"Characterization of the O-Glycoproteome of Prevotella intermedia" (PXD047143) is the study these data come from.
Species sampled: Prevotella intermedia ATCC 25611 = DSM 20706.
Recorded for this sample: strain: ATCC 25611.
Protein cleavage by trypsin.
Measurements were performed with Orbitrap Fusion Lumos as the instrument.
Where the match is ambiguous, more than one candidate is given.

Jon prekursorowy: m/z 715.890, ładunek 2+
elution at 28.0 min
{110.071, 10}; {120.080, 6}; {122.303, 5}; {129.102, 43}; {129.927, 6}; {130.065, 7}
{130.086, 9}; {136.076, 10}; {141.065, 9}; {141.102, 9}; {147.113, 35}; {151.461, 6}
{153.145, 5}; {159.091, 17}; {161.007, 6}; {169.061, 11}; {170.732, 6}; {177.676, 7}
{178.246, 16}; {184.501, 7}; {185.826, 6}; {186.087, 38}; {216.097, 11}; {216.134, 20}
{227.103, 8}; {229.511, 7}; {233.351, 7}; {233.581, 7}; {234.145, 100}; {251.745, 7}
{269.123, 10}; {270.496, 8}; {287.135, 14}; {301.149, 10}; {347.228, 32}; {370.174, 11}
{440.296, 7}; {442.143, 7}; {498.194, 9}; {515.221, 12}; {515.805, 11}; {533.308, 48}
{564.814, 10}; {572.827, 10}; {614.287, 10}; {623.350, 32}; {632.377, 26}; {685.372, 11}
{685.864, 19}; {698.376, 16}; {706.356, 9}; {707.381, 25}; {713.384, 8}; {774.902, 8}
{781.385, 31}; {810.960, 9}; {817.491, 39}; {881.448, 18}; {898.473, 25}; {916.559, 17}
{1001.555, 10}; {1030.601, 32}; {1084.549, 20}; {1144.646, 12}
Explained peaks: 147.11 y1, 234.15 y2, 347.23 y3, 533.31 y4, 632.38 y5, 817.49 y6, 916.56 y7, 1030.60 y8, 515.81 y8^2, 1144.65 y9, 572.83 y9^2, 623.35 y10^2, 186.09 b2, 287.14 b3, 515.22 b5, 614.29 b6, 898.47 b8, 1084.55 b9, 129.10 y1-H2O, 130.09 y1-NH3, 216.13 y2-H2O, 169.06 b2-NH3, 269.12 b3-H2O, 498.19 b5-NH3, 881.45 b8-NH3, 707.38 precursor-NH3^2, 216.10 int. NT, 159.09 immonium W
Best candidate: ANTNNVK(cam)VWISK, 0.90
PTMs: carbamidomethylation on K7
Chemical formula: C63H103N19O19
Bonds covered: 10 of 11
Order not fixed by the main ion series: A1-N2